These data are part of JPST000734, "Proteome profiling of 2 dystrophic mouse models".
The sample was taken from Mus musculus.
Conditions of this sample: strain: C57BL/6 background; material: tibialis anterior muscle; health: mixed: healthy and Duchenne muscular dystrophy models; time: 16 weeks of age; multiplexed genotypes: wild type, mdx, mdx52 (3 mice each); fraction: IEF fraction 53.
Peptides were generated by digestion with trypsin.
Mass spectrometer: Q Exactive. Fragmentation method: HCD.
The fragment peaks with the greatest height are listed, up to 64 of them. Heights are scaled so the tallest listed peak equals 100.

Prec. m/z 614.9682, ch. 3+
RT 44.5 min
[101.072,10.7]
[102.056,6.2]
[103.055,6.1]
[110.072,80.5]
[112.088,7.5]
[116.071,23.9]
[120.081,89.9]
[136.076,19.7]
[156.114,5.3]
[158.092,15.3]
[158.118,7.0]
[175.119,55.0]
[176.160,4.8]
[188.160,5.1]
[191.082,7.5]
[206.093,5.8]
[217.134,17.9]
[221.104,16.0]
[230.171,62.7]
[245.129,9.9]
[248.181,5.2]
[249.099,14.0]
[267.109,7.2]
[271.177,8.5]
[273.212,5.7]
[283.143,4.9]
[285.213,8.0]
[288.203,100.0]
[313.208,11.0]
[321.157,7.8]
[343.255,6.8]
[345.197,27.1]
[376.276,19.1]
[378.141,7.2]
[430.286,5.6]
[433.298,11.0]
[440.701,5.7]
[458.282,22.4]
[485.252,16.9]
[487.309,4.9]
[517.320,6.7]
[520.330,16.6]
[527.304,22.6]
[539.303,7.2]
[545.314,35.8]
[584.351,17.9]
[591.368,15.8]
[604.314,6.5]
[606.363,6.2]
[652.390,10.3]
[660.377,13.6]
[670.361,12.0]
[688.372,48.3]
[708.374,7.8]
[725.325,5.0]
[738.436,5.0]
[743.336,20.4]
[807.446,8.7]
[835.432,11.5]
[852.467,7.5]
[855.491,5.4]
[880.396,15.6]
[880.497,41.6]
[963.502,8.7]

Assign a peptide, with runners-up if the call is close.
1) [TMT6plex]-DISE[Methyl]FQHEEFYR (confidence 90%)

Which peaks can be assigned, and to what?
120.081 = immonium F, 110.072 = immonium H, 230.171 = tag ion, 175.119 = y1, 688.372 = b4, 545.314 = b3, 345.197 = b1, 527.304 = b3-H2O, 458.282 = b2, 743.336 = y5, 136.076 = immonium Y, 485.252 = y3, 880.396 = y6, 158.092 = y1-NH3, 249.099 = internal HE-H2O, 660.377 = a4, 670.361 = b4-H2O, 101.072 = immonium Q, 963.502 = b6, 321.157 = y2-NH3, 112.088 = immonium R-NH3, 267.109 = internal HE, 517.320 = a3, 102.056 = immonium E, 440.701 = y6²⁺, 430.286 = a2, 725.325 = y5-H2O